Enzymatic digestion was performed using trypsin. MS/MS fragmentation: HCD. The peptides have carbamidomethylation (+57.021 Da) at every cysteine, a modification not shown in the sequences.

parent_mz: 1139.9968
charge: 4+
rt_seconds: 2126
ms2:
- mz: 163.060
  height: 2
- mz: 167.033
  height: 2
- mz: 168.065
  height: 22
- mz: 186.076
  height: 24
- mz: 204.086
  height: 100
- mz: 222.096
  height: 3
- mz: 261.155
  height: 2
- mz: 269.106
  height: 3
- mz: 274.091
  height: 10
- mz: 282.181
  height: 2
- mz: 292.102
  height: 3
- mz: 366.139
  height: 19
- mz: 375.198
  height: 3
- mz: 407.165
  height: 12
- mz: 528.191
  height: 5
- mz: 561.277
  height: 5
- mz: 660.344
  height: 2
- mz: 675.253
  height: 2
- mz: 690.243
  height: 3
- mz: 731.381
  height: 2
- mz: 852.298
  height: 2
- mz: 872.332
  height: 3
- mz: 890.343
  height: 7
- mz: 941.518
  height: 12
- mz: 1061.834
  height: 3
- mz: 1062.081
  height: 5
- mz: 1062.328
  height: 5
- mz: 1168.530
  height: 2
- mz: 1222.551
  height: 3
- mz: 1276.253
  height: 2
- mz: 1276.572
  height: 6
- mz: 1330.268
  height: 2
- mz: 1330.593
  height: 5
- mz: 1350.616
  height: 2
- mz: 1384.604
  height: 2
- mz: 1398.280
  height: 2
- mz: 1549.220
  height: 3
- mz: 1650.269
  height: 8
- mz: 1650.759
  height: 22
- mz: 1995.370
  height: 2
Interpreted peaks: -
Best match: none found